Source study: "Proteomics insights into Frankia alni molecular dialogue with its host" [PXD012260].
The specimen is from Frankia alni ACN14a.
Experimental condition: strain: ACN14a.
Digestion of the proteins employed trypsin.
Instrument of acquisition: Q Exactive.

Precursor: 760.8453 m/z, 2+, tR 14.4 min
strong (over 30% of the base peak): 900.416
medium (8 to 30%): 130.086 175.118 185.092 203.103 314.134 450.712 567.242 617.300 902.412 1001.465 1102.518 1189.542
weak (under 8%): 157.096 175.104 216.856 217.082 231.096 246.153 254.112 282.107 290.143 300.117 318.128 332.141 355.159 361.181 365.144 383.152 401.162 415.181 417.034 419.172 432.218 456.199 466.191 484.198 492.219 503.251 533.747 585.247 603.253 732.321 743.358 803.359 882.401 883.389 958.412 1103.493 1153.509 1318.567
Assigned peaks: 175.118: y1+ +R, 290.143: y2+ +D, 361.181: y3+ +A, 432.218: y4+ +A, 503.251: y5+ +A, 617.300: y6+ +N, 732.321: y7+ +D, 803.359: y8+ +A, 900.416: y9+ +P, 450.712: y9++, 1001.465: y10+ +T, 1102.518: y11+ +T, 1189.542: y12+ +S, 1318.567: y13+ +E, 203.103: b2+ +TT, 332.141: b3+ +E, 419.172: b4+ +S, 882.401: y9-H2O+, 883.389: y9-NH3+, 185.092: b2-H2O+, 314.134: b3-H2O+, 401.162: b4-H2O+, 603.253: b6-H2O+, 175.104: a2+, 217.082: int. ES, 231.096: int. TE, 300.117: int. TES-H2O, 318.128: int. TES
Likeliest peptide: TTESTTPADNAAADR [99%]
Calculated mass: 1519.6750 Da; Precursor error: +0.7 ppm; Explained intensity: 76%; Bond coverage: 13 of 14; Organism: Frankia alni; Stretches of unproven order: none